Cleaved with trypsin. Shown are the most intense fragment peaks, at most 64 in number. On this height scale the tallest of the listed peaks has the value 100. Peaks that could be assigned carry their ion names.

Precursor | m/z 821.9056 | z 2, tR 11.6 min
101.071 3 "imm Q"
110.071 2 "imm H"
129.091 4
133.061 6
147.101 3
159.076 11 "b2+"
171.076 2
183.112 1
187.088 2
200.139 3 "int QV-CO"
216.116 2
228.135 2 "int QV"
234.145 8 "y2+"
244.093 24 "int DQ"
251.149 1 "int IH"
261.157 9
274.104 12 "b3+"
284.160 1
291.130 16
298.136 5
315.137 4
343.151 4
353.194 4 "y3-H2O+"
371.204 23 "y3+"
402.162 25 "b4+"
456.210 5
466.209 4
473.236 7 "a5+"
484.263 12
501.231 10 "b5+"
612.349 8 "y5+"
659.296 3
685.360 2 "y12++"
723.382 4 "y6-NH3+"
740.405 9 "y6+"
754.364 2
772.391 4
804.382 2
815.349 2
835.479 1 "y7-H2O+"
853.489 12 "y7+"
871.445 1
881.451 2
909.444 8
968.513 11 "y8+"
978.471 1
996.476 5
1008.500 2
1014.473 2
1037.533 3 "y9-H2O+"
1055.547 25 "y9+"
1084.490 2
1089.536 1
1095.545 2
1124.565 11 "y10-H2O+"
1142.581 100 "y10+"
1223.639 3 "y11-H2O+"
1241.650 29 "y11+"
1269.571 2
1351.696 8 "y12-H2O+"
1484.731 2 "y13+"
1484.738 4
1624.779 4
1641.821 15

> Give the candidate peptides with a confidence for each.
SADQVSSDLQQIHSK - 99%

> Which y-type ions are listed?
y2, y3, y5, y6, y7, y8, y9, y10, y11, y12 and y13.

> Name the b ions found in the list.
b2, b3, b4 and b5.